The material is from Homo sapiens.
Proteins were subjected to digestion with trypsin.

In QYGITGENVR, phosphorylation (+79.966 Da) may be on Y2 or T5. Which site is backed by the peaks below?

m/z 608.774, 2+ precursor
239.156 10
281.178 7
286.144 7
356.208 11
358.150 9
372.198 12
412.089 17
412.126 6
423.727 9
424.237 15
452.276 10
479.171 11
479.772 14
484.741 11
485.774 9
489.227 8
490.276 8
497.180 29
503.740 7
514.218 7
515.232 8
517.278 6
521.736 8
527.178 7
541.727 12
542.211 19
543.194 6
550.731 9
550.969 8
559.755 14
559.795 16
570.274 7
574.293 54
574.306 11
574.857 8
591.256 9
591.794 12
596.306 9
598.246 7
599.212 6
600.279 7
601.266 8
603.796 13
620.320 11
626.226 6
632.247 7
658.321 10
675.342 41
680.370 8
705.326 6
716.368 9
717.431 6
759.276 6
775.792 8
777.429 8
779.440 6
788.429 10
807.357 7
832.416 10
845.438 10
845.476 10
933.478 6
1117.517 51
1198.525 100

It is Y2, and not T5, that fits b4 at 542.211, y6 at 675.342 and y8 at 845.438. The modified residue is Y2: QY(ph)GITGENVR.

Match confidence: confident, 99%
Assigned peaks:
412.09,b3-NH3
517.28,y4
542.21,b4
574.29,y5
626.23,b5-NH3
658.32,y6-NH3
675.34,y6
788.43,y7
845.44,y8